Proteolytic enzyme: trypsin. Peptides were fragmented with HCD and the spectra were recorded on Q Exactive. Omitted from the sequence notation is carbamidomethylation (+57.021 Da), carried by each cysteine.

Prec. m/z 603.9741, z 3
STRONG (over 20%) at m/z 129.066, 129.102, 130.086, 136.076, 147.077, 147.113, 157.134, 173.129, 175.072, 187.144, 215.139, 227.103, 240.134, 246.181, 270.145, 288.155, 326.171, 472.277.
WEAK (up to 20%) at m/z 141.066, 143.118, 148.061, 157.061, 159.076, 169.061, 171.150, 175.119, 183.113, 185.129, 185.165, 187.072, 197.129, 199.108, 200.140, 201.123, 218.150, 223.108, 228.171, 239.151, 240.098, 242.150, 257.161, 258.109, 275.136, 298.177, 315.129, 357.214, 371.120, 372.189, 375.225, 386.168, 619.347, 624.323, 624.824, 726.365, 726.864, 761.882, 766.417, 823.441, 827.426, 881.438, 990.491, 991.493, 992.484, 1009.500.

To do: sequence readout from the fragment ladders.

With m/z 603.9741 and charge 3+, the precursor has a neutral mass of 1808.900 Da.

Take water plus a proton (19.018) as the start and read the y series from the C-terminus:
y1 147.113: +128.095 = K
y2 246.181: +99.068 = V
y3 375.225: +129.044 = E
y4 472.277: +97.052 = P
y5 619.347: +147.070 = F
y6 766.417: +147.070 = F
y7 881.438: +115.021 = D
y8 1009.500: +128.062 = Q
Final y -> MH+: 800.41 = unidentified residues

b series read N-terminus first; origin at a proton (1.007):
b2 175.072: +174.065 = a mass that would fit S + S
b3 288.155: +113.083 = L/I

The complement of y 1009.500 lies 513.26 from b 288.155: unidentified residues

Together the steps give <174.065>L<513.26>QDFFPEVK, with each open stretch written as its mass. L stands for leucine or isoleucine, which have the same mass.

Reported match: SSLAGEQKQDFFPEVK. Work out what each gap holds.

Gap 174.065 -> SS (174.064)
Gap 513.26 -> AGEQK (513.255)
Calculated mass 1808.894 Da; observed 1808.900 Da.

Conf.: 0.99
Fragment ions: [(147.113, "y1 +K"), (246.181, "y2 +V"), (375.225, "y3 +E"), (472.277, "y4 +P"), (619.347, "y5 +F"), (766.417, "y6 +F"), (881.438, "y7 +D"), (1009.500, "y8 +Q"), (726.365, "y12++"), (761.882, "y13++ +A"), (175.072, "b2 +SS"), (288.155, "b3 +L"), (129.102, "y1-H2O"), (130.086, "y1-NH3"), (228.171, "y2-H2O"), (357.214, "y3-H2O"), (991.493, "y8-H2O"), (624.323, "y10-H2O++"), (624.824, "y10-NH3++"), (157.061, "b2-H2O"), (270.145, "b3-H2O"), (147.077, "a2"), (129.066, "int AG"), (157.134, "int LA-CO"), (159.076, "int GE-CO"), (169.061, "int GE-H2O"), (173.129, "int SL-CO"), (183.113, "int SL-H2O"), (185.129, "int LA"), (187.072, "int GE"), (199.108, "int PE-CO"), (201.123, "int SL"), (227.103, "int PE"), (240.098, "int EQ-H2O"), (242.150, "int LAG"), (257.161, "int QK"), (258.109, "int EQ"), (315.129, "int GEQ"), (326.171, "int PEV"), (372.189, "int KQD"), (386.168, "int AGEQ"), (726.864, "y12++ M+1")]